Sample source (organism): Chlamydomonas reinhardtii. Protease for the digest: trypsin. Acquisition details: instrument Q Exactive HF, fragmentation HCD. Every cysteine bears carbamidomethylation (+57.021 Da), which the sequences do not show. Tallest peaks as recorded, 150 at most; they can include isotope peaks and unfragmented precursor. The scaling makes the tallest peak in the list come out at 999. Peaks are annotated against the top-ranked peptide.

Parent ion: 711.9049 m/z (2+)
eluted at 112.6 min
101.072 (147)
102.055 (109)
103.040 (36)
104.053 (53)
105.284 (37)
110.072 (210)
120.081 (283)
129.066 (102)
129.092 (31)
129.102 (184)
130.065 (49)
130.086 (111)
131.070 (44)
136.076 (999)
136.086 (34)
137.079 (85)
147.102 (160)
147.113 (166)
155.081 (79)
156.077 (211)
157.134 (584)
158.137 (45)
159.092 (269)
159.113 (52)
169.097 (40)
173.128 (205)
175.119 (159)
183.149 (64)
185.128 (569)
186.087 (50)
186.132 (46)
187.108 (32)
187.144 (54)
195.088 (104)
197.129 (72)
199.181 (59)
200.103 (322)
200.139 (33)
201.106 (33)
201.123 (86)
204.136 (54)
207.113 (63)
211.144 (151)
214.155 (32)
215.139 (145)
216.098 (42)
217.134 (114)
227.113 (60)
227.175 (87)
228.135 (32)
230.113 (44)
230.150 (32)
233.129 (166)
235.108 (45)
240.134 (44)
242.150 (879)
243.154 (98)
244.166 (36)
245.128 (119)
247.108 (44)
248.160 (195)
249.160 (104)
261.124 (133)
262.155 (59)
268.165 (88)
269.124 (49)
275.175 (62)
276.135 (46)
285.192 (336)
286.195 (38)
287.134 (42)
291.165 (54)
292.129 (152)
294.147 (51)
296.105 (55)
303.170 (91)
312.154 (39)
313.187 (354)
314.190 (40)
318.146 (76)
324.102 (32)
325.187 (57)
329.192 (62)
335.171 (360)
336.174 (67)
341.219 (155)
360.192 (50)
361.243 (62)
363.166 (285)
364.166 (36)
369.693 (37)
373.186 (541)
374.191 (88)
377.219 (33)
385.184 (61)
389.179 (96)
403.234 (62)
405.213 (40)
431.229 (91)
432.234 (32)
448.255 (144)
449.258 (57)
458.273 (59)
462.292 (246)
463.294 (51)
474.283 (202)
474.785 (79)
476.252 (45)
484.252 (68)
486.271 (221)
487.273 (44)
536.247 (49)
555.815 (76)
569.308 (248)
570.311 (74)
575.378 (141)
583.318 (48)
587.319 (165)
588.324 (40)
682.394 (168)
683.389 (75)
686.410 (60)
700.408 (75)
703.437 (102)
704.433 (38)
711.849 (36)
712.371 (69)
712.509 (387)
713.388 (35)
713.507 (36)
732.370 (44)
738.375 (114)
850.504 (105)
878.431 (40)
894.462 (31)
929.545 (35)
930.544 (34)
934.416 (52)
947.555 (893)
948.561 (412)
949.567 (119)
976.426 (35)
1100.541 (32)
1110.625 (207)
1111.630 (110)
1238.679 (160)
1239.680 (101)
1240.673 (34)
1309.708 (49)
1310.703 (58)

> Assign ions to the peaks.
Y immonium = 136.076, y8 = 947.555, b3 = 242.150, a2 = 157.134, b2 = 185.128, int. PFQ = 373.186, y8 isotope = 948.561, b4 = 313.187, a4 = 285.192, int. AGA = 200.103, int. AGAY = 363.166, F immonium = 120.081, y4 = 462.292, int. PFQI = 486.271, y9 = 1110.625, y8 2+ = 474.283, y2 = 248.160, y1-H2O = 129.102, y1 = 147.113, int. YP-CO = 233.129, int. PFQIT = 587.319, y11 = 1238.679, int. GAY = 292.129, Q immonium = 101.072, int. IT = 215.139, a5 = 448.255, y5 = 575.378, int. YP = 261.124, int. PF = 245.128, y8 2nd isotope = 949.567, int. PF-CO = 217.134, y1-NH3 = 130.086, y9 isotope = 1111.630, y7 = 850.504, y6 = 703.437, int. AG = 129.066, y11 isotope = 1239.680, b3 isotope = 243.154, int. GAYP = 389.179, int. PFQ isotope = 374.191, Y immonium isotope = 137.079, y8 2+ isotope = 474.785, y9 2+ = 555.815, int. PFQITI = 700.408, int. IT-H2O = 197.129, int. AY-CO = 207.113, y3 = 361.243, y6-NH3 = 686.410, y12 isotope = 1310.703, a5 isotope = 449.258, int. IT-CO = 187.144, y4 isotope = 463.294, int. YPFQ = 536.247, y12 = 1309.708, b2 isotope = 186.132, int. FQ = 276.135, b5 = 476.252, a2 isotope = 158.137, int. AY = 235.108, int. PFQI isotope = 487.273, int. PFQIT isotope = 588.324, b4 isotope = 314.190, a4 isotope = 286.195, int. AGAY isotope = 364.166, y8-H2O = 929.545, y11 2nd isotope = 1240.673, y8-H2O isotope = 930.544, int. AGA isotope = 201.106, a3 = 214.155, y2-H2O = 230.150

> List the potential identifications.
1. IAGAYPFQITITK (firm)

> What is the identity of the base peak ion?
The identity of the m/z 136.076 peak is Y immonium: the immonium ion of tyrosine.

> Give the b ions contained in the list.
b2, b3, b4 and b5.

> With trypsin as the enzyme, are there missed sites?
It has none.

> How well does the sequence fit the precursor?
Compared with the calculated m/z (711.9032), the error amounts to +2.4 ppm.